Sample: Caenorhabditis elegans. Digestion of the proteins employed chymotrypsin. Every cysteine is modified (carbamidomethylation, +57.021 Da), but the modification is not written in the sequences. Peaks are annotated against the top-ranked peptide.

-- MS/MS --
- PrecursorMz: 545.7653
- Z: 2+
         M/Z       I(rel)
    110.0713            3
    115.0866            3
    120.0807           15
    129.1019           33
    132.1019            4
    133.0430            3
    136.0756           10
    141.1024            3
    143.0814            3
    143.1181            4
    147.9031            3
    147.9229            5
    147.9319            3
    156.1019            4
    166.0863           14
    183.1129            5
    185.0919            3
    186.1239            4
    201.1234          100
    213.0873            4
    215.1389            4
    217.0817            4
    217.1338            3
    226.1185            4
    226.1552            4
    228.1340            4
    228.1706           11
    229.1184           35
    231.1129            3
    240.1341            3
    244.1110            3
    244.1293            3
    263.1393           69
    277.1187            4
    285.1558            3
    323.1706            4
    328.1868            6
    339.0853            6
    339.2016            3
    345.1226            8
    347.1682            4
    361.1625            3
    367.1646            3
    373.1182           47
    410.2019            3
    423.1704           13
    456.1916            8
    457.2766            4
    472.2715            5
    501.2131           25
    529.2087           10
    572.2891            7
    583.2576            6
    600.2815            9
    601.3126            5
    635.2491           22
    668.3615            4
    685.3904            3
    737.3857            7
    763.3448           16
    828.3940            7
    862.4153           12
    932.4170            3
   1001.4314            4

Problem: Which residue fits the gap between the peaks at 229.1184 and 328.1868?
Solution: Taking the difference yields 99.0684, in agreement with valine (V), residue mass 99.0684.

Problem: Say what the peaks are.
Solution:
166.0863	y1
263.1393	y2
423.1704	y3
635.2491	y5
763.3448	y6
862.4153	y7
229.1184	b2
328.1868	b3
668.3615	b6
828.3940	b7
201.1234	a2
185.0919	int. PD-CO
213.0873	int. PD
226.1552	int. KP
228.1706	int. VK
373.1182	int. PDC
501.2131	int. KPDC
120.0807	Imm-F
133.0430	Imm-C(cam)

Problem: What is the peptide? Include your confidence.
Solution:
1. DIVKPDCPF | 99%

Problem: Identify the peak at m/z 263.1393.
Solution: m/z 263.1393 is labelled y2, which refers to the last 2 residues (PF), charge 1+.